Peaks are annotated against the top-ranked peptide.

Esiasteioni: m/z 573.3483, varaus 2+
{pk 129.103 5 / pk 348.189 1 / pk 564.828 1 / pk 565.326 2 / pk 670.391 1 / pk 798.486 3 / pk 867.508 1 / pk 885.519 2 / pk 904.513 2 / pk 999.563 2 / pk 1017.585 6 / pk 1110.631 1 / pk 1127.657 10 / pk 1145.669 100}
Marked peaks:
y8+: 904.513
y9+ +L: 1017.585
y1-H2O+: 129.103
p-NH3++: 564.828
Ranked matches: {"KLSKEIATQK": "60%"}
Further peaks fit a co-eluting peptide: RLAELSKSNK (2+), giving y3+ 348.189, b6+ 670.391, b7+ 798.486, b8+ 885.519, b9+ 999.563

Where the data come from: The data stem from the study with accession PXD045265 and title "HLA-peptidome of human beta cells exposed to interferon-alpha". Organism: Homo sapiens. Conditions of this sample: strain: ECN90 beta-cell line; material: pancreatic beta cells; treatment: interferon-alpha; fraction: odd HPLC fractions pool. No protease step here; the peptides were measured undigested. Acquired on Q Exactive HF.